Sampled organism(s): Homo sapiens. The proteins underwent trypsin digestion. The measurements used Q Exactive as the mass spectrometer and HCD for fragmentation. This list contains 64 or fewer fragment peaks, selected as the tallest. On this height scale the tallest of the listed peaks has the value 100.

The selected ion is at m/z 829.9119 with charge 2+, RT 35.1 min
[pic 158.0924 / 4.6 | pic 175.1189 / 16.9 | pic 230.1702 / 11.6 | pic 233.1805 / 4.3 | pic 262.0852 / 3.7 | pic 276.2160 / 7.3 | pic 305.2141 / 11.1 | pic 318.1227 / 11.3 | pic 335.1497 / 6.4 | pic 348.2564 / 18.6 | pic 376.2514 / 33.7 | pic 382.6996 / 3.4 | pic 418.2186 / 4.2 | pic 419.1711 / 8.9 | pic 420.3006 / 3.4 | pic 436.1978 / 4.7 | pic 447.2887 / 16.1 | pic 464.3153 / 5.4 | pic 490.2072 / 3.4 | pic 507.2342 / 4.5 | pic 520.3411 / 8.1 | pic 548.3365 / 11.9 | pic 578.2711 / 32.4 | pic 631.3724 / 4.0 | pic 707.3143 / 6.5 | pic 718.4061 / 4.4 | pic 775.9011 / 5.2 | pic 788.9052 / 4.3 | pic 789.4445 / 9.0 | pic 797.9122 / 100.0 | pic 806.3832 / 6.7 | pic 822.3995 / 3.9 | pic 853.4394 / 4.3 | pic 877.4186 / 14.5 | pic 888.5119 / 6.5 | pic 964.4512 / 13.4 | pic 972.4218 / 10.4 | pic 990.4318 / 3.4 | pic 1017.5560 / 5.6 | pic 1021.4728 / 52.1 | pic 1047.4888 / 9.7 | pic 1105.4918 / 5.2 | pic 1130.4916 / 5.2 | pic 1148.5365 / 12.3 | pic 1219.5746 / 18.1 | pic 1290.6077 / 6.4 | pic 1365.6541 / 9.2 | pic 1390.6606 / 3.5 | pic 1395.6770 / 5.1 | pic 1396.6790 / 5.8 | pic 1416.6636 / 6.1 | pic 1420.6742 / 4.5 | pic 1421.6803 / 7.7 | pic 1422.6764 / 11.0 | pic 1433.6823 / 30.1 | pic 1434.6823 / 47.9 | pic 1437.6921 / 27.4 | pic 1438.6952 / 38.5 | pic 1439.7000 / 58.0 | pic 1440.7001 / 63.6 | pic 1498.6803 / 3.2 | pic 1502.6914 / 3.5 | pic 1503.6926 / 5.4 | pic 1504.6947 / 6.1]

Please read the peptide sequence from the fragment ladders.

The precursor at m/z 829.9119, charge 2+, has a neutral mass of 1657.809 Da.

y series, read from the C-terminus, starting from water plus a proton (19.018):
y1 175.1189: +156.1011 = R
y2 335.1497: +160.0308 = C(+57.02)
y3 436.1978: +101.0481 = T
y4 507.2342: +71.0364 = A
y5 578.2711: +71.0369 = A
y6 707.3143: +129.0432 = E
y7 806.3832: +99.0689 = V
y8 877.4186: +71.0354 = A
y9 964.4512: +87.0326 = S
Remaining mass between the last y ion and MH+: 694.37 = a stretch that the mass alone does not identify

Beginning at a proton (1.007), read the b ions from the N-terminus:
b1 376.2514: +375.2441 = A with the terminal +304.21
b2 447.2887: +71.0373 = A
b3 548.3365: +101.0478 = T
b 853.4394: +305.1029 = a stretch that the mass alone does not identify

b 548.3365 plus y 964.4512 differs from the neutral mass plus two protons by 147.04 = M(+15.99)

[TMTpro]-AATM[Oxidation]SAVEAATC[Carbamidomethyl]R is the matched peptide, and its calculated mass is 1657.809 Da.

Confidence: 0.99
Fragment assignments: [(175.1189, "y1 +R"), (335.1497, "y2 +C[Carbamidomethyl]"), (436.1978, "y3 +T"), (507.2342, "y4 +A"), (578.2711, "y5 +A"), (707.3143, "y6 +E"), (806.3832, "y7 +V"), (877.4186, "y8 +A"), (964.4512, "y9 +S"), (376.2514, "b1 +[TMTpro]-A"), (447.2887, "b2 +A"), (548.3365, "b3 +T"), (853.4394, "b6 +M[Oxidation]SA"), (158.0924, "y1-17"), (318.1227, "y2-17"), (419.1711, "y3-17"), (490.2072, "y4-17"), (1047.4888, "y10-64"), (1148.5365, "y11-64"), (1219.5746, "y12-64"), (631.3724, "b4-64"), (718.4061, "b5-64"), (789.4445, "b6-64"), (888.5119, "b7-64"), (1017.5560, "b8-64"), (348.2564, "a1"), (520.3411, "a3"), (797.9122, "p-64^2"), (305.2141, "tag ion")]